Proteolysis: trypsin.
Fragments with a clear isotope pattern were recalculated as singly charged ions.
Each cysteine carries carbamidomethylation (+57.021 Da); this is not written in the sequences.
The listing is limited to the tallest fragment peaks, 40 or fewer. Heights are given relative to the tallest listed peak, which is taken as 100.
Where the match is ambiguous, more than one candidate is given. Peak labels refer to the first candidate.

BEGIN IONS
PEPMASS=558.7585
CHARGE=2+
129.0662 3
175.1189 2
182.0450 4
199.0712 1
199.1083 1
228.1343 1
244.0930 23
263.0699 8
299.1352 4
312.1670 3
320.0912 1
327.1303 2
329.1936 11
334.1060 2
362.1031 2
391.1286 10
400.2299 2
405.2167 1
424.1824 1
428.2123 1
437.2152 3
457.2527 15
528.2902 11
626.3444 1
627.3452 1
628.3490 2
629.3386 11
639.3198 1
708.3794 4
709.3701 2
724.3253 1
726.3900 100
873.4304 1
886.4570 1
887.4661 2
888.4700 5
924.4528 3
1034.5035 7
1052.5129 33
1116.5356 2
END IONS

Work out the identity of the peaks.
b2 = 129.0662, y1 = 175.1189, internal-PT = 199.1083, b3 = 244.0930, internal-DM[Oxidation] = 263.0699, y3-NH3 = 312.1670, b4-CH4SO = 327.1303, y3 = 329.1936, internal-ADM[Oxidation] = 334.1060, b4 = 391.1286, y4 = 400.2299, y9-CH4SO²⁺ = 405.2167, b5-CH4SO = 424.1824, y9-H2O²⁺ = 428.2123, y9²⁺ = 437.2152, y5 = 457.2527, y6 = 528.2902, y7 = 629.3386, y8-H2O = 708.3794, y8-NH3 = 709.3701, b9-CH4SO = 724.3253, y8 = 726.3900, y9 = 873.4304, y10-CH4SO = 924.4528

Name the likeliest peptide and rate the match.
GADM[Oxidation]PTAGAPGR (99%)

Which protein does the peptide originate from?
T-complex protein 1 subunit eta (LOC113507248, A0A7E5WZQ1, Trichoplusia ni), residues 525 to 536.

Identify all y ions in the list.
y1, y3, y4, y5, y6, y7, y8 and y9.